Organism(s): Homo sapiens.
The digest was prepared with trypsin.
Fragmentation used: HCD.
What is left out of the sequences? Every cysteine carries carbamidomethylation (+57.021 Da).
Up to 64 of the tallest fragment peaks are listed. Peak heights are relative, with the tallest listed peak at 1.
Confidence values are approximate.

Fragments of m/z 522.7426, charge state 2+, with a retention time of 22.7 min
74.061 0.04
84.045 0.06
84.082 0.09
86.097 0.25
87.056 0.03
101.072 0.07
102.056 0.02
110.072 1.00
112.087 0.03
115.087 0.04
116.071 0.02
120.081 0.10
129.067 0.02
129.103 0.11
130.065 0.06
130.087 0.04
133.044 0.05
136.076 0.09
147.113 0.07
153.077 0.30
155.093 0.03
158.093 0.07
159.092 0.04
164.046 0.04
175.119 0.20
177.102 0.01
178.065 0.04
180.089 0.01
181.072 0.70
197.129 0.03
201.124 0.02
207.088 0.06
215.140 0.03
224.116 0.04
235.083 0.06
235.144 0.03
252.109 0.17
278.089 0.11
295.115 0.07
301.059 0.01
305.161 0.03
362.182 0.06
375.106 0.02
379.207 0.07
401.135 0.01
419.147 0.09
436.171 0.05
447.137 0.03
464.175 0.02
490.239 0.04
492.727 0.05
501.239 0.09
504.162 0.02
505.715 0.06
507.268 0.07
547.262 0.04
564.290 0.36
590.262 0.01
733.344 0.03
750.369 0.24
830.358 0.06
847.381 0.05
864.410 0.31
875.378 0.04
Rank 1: [Carbamyl]-HNWGQGFR
ID confidence: high, 99%
Next best: n/a
Molecular formula: C46H61N17O12; Calculated monoisotopic mass: 1043.4686 Da; Precursor error: +2.0 ppm; Explained intensity: 67%; Protein match: Derlin-1 (DERL1, Q9BUN8); Species: Homo sapiens
Peak assignments:
84.045	immonium Q-NH3
87.056	immonium N
101.072	immonium Q
110.072	immonium H
112.087	immonium R-NH3
120.081	immonium F
153.077	a1
158.093	y1-NH3
159.092	immonium W
175.119	y1
181.072	b1
278.089	b2-NH3
295.115	b2
305.161	y2-NH3
362.182	y3-NH3
379.207	y3
490.239	y4-NH3
507.268	y4
547.262	y5-NH3
564.290	y5
733.344	y6-NH3
750.369	y6
847.381	y7-NH3
864.410	y7